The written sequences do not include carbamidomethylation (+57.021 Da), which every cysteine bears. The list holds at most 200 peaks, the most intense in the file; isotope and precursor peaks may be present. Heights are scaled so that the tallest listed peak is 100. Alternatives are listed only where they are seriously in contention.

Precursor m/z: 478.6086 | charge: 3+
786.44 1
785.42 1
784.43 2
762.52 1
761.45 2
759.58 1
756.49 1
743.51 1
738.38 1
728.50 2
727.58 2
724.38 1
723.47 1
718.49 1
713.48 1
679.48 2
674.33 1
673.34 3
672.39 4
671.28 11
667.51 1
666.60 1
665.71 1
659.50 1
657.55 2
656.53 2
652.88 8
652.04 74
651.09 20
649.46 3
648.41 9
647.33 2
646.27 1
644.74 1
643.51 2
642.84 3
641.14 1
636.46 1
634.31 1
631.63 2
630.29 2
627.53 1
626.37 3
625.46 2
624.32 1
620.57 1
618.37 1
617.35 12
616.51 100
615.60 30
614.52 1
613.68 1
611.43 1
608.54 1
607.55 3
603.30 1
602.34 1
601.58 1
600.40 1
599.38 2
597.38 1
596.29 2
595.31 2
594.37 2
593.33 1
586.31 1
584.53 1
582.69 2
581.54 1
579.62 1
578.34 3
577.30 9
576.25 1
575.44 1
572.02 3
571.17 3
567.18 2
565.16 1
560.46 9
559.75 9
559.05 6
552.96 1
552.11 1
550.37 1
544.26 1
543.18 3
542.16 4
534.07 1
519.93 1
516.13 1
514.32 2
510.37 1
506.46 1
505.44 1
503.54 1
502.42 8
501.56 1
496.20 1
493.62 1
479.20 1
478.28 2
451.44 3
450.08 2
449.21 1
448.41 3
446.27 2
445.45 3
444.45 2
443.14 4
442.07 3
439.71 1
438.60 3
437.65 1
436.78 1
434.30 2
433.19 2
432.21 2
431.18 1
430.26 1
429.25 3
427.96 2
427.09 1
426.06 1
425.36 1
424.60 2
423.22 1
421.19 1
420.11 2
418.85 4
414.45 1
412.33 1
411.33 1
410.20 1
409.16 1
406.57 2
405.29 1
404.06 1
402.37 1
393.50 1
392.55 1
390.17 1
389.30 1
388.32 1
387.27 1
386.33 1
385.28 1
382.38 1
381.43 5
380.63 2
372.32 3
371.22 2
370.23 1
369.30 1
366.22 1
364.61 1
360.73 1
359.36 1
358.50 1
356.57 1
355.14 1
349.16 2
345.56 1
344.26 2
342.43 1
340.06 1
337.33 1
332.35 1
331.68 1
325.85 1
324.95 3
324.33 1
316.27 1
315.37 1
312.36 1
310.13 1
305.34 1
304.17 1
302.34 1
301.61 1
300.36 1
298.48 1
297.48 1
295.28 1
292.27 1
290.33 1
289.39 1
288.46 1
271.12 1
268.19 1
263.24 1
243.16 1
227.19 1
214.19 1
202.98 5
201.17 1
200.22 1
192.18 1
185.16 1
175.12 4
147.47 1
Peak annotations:
a2	175.12
b2	202.98
y6++	381.43
y8++	502.42
y9++	559.75
y4	577.30
y4 M+1	578.34
y10++	616.51
y5	648.41
y5 M+1	649.46
y11++	652.04
y6	761.45
y6 M+1	762.52
First choice: MALDIEIATYR[Label:13C(6)]K[Label:2H(4)]
Confidence: confident, 99%
Mods: a heavy SILAC label on R11 and a SILAC label on K12
Chemical formula: C57[13C]6H102[2H]4N16O19S
Theoretical neutral mass: 1432.7993 Da
Mass error: +3.2 ppm
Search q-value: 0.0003

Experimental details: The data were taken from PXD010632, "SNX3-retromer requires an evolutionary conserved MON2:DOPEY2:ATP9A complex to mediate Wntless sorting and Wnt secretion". The sample was prepared from Homo sapiens. Conditions of this sample: strain: RPE-1; material: cell lysate; extract: GFP nanotrap immunoprecipitation; silac channels: GFP (light), GFP-SNX3 (medium), GFP-SNX12 (heavy). Protein cleavage by trypsin. Acquisition details: instrument LTQ Orbitrap Velos, fragmentation CID. Fragments were measured at unit resolution, so match them within 0.5 m/z.